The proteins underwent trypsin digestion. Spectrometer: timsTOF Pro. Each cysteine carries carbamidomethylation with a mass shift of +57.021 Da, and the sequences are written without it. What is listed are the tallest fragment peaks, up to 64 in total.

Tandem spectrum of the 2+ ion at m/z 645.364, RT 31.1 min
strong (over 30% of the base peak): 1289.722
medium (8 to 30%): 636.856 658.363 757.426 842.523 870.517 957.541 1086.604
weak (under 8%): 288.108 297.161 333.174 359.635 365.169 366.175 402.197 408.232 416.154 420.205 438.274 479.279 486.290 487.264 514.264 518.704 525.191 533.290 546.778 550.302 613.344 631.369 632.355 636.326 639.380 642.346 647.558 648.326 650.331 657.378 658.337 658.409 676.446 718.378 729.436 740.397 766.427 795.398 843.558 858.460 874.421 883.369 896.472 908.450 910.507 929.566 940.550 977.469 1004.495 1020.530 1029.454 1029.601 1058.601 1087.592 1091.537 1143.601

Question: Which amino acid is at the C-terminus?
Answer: K = lysine.

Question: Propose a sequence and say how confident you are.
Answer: RLPAGYVISEGK
Match confidence: 0.99

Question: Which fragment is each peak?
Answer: 333.174 is y_3, 402.197 is y_4-H2O, 420.205 is y_4, 438.274 is b_4, 479.279 is b_9 2+, 533.290 is y_5, 632.355 is y_6, 636.856 is prec-NH3 2+, 658.363 is b_6, 729.436 is a_7, 740.397 is b_7-NH3, 757.426 is b_7, 842.523 is a_8, 870.517 is b_8, 957.541 is b_9, 1020.530 is y_10, 1086.604 is b_10, 1143.601 is b_11

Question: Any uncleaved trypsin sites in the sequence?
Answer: The chain stayed uncut after R1, which makes 1.

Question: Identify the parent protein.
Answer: Desmocollin-3-like isoform X1 (LOC113063267, A0A6P6LXP9, Carassius auratus), residues 72 to 83.

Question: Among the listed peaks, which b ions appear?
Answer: b4, b6, b7, b8, b9, b10 and b11.